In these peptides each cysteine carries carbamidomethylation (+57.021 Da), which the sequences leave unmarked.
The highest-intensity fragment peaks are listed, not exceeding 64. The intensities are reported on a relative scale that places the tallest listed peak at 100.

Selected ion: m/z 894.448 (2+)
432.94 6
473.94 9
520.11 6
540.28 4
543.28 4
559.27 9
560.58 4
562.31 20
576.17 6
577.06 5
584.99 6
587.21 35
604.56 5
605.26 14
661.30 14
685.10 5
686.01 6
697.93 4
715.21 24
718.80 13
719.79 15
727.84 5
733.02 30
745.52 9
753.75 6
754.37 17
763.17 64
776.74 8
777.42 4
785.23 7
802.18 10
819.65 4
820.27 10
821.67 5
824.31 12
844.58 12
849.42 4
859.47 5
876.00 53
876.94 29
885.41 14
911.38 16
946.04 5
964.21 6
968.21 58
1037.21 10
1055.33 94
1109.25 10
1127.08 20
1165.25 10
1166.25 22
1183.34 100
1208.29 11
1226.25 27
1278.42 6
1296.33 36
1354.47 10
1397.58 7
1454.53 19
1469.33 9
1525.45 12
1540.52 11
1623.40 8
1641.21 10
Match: VYAGTLQSGSYVQN[Deamidated]ATK
Confidence in the match: likely
Other contenders: VYAGTLQSGSYVQ[Deamidated]NATK - long shot
Too few site-determining ions to place the modification firmly.
Source protein: Elongation factor G (fusA, A0A2T5IP98); Precursor neutral mass: 1786.881 Da
Annotated peaks (best match): [(1183.34, "y11"), (1055.33, "y10"), (763.17, "y15 2+"), (968.21, "y9"), (1296.33, "y12"), (587.21, "b6-H2O"), (733.02, "b7"), (1226.25, "b12"), (715.21, "b7-H2O"), (1166.25, "y11-NH3"), (562.31, "y5"), (1454.53, "y14"), (754.37, "y15-H2O 2+"), (911.38, "y8"), (661.30, "y6"), (605.26, "b6"), (885.41, "precursor-H2O 2+"), (718.80, "y14-H2O 2+"), (1525.45, "y15"), (824.31, "y7"), (844.58, "y16 2+"), (1540.52, "b15"), (1208.29, "b12-H2O"), (1109.25, "b11-H2O"), (820.27, "b8"), (802.18, "b8-H2O"), (1037.21, "y10-H2O"), (1354.47, "b13"), (1469.33, "b14"), (473.94, "b5-H2O"), (1623.40, "b16-H2O"), (1397.58, "y13"), (964.21, "b10"), (1278.42, "y12-H2O"), (727.84, "y14 2+")]

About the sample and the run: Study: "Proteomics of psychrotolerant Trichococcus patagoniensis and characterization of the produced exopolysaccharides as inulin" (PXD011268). Organism(s): Trichococcus patagoniensis. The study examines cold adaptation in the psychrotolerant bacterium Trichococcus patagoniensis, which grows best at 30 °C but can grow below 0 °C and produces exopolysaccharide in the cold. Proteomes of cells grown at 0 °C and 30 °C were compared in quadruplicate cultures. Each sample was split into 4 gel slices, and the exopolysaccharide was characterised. Digested with trypsin. Recorded with CID fragmentation (instrument: LTQ Orbitrap). Expect fragment mass errors of up to 0.5 m/z.